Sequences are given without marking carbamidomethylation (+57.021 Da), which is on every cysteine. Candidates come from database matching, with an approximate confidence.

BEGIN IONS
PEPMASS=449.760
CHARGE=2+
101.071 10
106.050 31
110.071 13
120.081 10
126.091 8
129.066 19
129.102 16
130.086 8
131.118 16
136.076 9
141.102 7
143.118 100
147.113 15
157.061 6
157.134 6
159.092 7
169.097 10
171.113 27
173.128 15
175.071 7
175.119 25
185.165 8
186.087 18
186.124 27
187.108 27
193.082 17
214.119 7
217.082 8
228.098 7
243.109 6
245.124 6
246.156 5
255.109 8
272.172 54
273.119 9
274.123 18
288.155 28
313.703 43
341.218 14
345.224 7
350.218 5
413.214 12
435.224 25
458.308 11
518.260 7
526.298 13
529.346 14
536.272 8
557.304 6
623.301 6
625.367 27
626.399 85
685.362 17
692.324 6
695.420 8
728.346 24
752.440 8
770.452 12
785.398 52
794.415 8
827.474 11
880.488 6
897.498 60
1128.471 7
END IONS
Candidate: AGGSPALVAR [secure, 99%]
Elemental formula: C38H67N13O12 | Backbone bonds with an ion: 9 of 9 | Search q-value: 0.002 | Cleavage: one end was not made by the enzyme | Residues whose order the peaks leave open: none
Fragment assignments: y1 = 175.119 | y2 = 246.156 | y3 = 345.224 | y4 = 458.308 | y5 = 529.346 | y6 = 626.399 | y6^2+ = 313.703 | y8 = 770.452 | y9 = 827.474 | b2 = 129.066 | b3 = 186.087 | b4 = 273.119 | y7-18 = 695.420 | y8-18 = 752.440 | b4-18 = 255.109 | a2 = 101.071 | a4 = 245.124

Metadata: This sample is of Nicotiana benthamiana origin. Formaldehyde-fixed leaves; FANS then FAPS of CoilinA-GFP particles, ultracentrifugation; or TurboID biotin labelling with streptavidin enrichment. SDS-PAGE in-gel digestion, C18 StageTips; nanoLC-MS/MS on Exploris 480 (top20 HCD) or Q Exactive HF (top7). Digestion of the proteins employed trypsin. Processing: isotope clusters collapsed and converted to charge 1; other peaks left as measured.